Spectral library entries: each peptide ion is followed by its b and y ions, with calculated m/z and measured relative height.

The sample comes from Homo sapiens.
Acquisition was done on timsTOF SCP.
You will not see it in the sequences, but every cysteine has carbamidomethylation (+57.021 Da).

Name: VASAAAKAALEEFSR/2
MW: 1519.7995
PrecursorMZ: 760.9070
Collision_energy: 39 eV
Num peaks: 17
258.145 549 b3
329.182 328 b4
400.219 999 b5
409.219 709 y3
471.256 732 b6
538.262 541 y4
599.351 374 b7
667.305 343 y5
670.388 473 b8
741.425 267 b9
780.389 69 y6
851.426 153 y7
922.463 359 y8
1050.558 686 y9
1121.595 397 y10
1192.632 442 y11
1263.669 427 y12

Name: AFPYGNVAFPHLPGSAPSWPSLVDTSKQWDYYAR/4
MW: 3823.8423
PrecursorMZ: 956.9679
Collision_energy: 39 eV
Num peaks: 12
565.275 728 y8^2+
572.283 757 y4
650.293 956 b6
659.315 928 y10^2+
687.310 814 y5
749.362 485 b7
866.420 999 y14^2+
873.389 785 y6
914.947 143 y15^2+
1001.448 599 y7
1100.029 128 y18^2+
1256.101 970 y22^2+

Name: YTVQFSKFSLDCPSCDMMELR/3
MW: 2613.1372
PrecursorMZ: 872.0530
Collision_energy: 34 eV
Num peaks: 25
265.118 437 b2
288.203 722 y2
364.187 403 b3
417.246 579 y3
492.245 168 b4
548.286 999 y4
569.738 823 y9^2+
639.314 604 b5
649.753 688 y10^2+
658.830 839 b11^2+
679.327 562 y5
707.267 319 y11^2+
726.346 92 b6
738.845 361 b12^2+
794.354 520 y6
807.325 529 y13^2+
954.384 445 y7
988.423 277 y16^2+
1001.509 386 b8
1041.416 260 y8
1061.957 84 y17^2+
1088.541 285 b9
1125.986 168 y18^2+
1138.469 495 y9
1316.652 76 b11

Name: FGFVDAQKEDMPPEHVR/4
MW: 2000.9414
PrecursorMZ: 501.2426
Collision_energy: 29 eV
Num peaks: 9
205.097 476 b2
367.701 484 y6^2+
411.246 530 y3
433.221 392 y7^2+
540.289 323 y4
619.303 599 y10^2+
637.342 999 y5
734.394 577 y6
865.435 146 y7

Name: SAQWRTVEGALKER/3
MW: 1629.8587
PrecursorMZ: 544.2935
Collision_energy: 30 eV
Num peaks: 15
365.685 746 b6^2+
432.257 723 y3
501.783 494 y9^2+
545.341 448 y4
579.833 551 y10^2+
616.378 827 y5
629.315 643 b5
672.873 758 y11^2+
673.399 609 y6
730.363 459 b6
736.902 505 y12^2+
772.421 666 y13^2+
802.442 562 y7
901.510 138 y8
1002.558 999 y9

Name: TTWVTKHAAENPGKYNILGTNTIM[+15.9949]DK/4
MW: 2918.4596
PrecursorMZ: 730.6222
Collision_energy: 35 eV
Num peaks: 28
262.140 143 y2
369.179 666 y6^2+
389.182 278 b3
409.175 745 y3
419.702 721 y7^2+
427.730 373 b7^2+
448.213 174 y8^2+
463.248 79 b8^2+
498.767 317 b9^2+
522.259 579 y4
561.297 611 y10^2+
563.288 698 b10^2+
589.298 278 b5
620.309 531 b11^2+
623.307 999 y5
697.347 119 b13^2+
737.350 555 y6
761.394 436 b14^2+
792.409 444 y14^2+
838.398 341 y7
840.935 452 y15^2+
895.419 539 y8
925.489 71 b8
956.489 246 b17^2+
996.526 182 b9
1008.503 333 y9
1121.587 563 y10
1239.612 404 b11

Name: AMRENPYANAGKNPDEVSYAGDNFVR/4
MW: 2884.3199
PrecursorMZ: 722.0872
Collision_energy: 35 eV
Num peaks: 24
350.166 287 b6^2+
354.177 346 y6^2+
421.256 496 y3
467.216 294 b8^2+
488.229 418 b4
535.299 248 y4
559.756 366 b10^2+
564.278 255 y10^2+
588.267 398 b11^2+
602.271 731 b5
650.326 555 y5
686.312 340 y12^2+
699.324 470 b6
707.347 999 y6
709.336 568 b13^2+
778.384 222 y7
815.376 516 b15^2+
862.388 248 b7
879.897 372 b16^2+
933.425 307 b8
941.448 248 y8
1012.477 124 y19^2+
1028.480 196 y9
1175.526 137 b11

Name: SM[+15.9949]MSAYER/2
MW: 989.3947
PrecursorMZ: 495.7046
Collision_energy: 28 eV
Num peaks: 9
235.075 316 b2
304.162 309 y2
366.115 143 b3
453.147 37 b4
467.225 437 y3
524.184 224 b5
538.262 202 y4
625.294 874 y5
756.334 999 y6